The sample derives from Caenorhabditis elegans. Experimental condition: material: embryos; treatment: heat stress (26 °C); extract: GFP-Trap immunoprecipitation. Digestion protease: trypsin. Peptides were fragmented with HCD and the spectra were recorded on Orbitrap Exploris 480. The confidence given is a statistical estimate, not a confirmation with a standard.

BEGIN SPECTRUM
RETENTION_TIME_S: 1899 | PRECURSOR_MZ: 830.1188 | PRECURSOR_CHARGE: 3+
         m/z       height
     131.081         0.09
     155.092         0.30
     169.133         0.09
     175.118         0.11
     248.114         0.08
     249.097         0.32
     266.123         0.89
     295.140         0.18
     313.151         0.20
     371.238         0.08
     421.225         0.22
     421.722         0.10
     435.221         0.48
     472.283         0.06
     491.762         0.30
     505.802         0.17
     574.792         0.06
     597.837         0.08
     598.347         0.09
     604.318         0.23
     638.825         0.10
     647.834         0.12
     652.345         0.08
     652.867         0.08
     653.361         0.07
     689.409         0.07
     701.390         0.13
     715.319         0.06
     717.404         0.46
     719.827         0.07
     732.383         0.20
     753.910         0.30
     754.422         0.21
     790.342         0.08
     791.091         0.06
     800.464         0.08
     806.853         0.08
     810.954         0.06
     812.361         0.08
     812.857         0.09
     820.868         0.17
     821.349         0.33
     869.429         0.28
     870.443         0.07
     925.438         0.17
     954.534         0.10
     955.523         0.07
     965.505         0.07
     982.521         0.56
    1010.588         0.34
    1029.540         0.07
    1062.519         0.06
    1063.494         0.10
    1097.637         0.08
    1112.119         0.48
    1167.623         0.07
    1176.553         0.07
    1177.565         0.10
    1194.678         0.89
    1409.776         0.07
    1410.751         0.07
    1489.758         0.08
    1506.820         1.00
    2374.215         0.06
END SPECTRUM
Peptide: HQPIQQHIPSQPSPLVQTTPVR
Confidence in the match: high
PTMs: none
Elemental formula: C110H178N34O32
Calculated mass: 2487.3346 Da
Error: -0.0 ppm
Matched intensity: 72%
Bond coverage: 14 of 21
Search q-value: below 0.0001
Order taken from the database: H1-Q2, P3-Q5, S10-Q11, P14-L15, Q17-T18, P20-V21
Explained peaks: 175.118 y1, 371.238 y3, 472.283 y4, 701.390 y6, 800.464 y7, 1010.588 y9, 505.802 y9(2+), 1097.637 y10, 1194.678 y11, 597.837 y11(2+), 1409.776 y13, 1506.820 y14, 753.910 y14(2+), 1112.119 y20(2+), 266.123 b2, 604.318 b5, 732.383 b6, 869.429 b7, 435.221 b7(2+), 982.521 b8, 491.762 b8(2+), 647.834 b11(2+), 652.867 y12-H2O(2+), 653.361 y12-NH3(2+), 1167.623 y21-NH3(2+), 248.114 b2-H2O, 249.097 b2-NH3, 965.505 b8-NH3, 574.792 b10-H2O(2+), 638.825 b11-H2O(2+), 295.140 PSQ-H2O internal, 313.151 PSQ internal, 717.404 PIQQHI internal